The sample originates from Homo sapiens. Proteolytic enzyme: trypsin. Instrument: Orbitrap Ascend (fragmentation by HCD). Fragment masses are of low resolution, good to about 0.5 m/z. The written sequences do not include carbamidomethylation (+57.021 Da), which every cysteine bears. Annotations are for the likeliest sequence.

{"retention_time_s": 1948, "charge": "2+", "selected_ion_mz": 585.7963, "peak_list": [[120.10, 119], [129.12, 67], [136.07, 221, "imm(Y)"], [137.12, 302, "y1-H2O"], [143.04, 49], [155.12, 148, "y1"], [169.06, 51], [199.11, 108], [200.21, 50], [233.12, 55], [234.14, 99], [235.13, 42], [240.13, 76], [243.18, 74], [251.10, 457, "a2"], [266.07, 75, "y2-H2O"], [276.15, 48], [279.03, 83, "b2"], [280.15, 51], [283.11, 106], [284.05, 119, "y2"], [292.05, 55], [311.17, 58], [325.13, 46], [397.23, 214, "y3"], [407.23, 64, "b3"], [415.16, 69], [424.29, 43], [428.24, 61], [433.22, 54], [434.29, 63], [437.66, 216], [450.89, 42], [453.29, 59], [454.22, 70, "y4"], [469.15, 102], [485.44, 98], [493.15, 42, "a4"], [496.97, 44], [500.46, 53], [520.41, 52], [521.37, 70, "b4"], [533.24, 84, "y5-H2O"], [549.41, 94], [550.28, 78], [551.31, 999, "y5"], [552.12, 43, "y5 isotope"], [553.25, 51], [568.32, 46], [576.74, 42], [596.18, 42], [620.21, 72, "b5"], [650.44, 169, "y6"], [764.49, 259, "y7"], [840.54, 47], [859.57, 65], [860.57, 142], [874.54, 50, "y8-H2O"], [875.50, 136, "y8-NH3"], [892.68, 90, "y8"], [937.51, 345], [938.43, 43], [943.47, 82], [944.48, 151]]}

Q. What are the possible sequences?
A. DYQNVPGIEK[Label:13C(6)15N(2)] [confident, 99%]

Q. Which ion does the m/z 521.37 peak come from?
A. That peak, m/z 521.37, is b4: the first 4 residues (DYQN), charge 1+.

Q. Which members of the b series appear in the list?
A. b2, b3, b4 and b5.